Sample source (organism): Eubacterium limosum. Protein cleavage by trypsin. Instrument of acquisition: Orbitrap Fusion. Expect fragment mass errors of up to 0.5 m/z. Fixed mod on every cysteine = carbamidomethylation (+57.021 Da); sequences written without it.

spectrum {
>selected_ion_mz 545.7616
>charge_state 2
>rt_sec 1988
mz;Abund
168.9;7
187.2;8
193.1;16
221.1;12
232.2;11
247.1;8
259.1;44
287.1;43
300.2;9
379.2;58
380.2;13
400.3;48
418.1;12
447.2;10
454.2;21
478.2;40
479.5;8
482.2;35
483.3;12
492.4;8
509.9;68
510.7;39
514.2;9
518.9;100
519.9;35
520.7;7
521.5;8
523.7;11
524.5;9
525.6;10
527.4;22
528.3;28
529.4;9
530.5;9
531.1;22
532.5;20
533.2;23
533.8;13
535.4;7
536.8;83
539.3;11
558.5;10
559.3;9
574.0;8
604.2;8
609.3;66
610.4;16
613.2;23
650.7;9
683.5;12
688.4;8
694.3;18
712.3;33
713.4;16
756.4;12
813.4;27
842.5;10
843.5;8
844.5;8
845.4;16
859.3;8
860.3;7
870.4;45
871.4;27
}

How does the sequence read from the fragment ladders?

Neutral mass 1089.509 Da (precursor m/z 545.7616, 2+).

We read the y series from the C-terminus, starting from water plus a proton (19.018):
y2 232.2: +213.2 = a mass that would fit G + R, or N + V
y3 379.2: +147.0 = F
y4 478.2: +99.0 = V
y5 609.3: +131.1 = M
y6 756.4: +147.1 = F
y7 813.4: +57.0 = G
y8 870.4: +57.0 = G
Step from the final y ion to the whole peptide (MH+): 220.1 = a mass that would fit G + Y

Starting from a proton (1.007), the b series reads from the N-terminus:
b2 221.1: +220.1 = a mass that would fit G + Y
b 482.2: +261.1 = a mass that would fit C(+57.02) + T, or F + N, or M(+15.99) + N
b 613.2: +131.0 = M
b 712.3: +99.1 = V
b 859.3: +147.0 = F
Delta (MH+ - H2O - last b): 213.2 = a mass that would fit G + R, or N + V

These steps get as far as {220.1}GGFMVF{213.2}, leaving the gaps open.

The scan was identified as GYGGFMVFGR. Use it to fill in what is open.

- GY: calculated 220.085, observed 220.1
- GR: calculated 213.123, observed 213.2
The whole peptide comes to 1089.507 Da, against 1089.509 measured.

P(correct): 99%
Peak identities:
232.2: y2
379.2: y3
478.2: y4
609.3: y5
756.4: y6
813.4: y7
870.4: y8
221.1: b2
482.2: b5
613.2: b6
712.3: b7
859.3: b8
694.3: b7-H2O
193.1: a2
536.8: precursor-H2O++
380.2: y3 isotope
483.3: b5 isotope
610.4: y5 isotope
713.4: b7 isotope
871.4: y8 isotope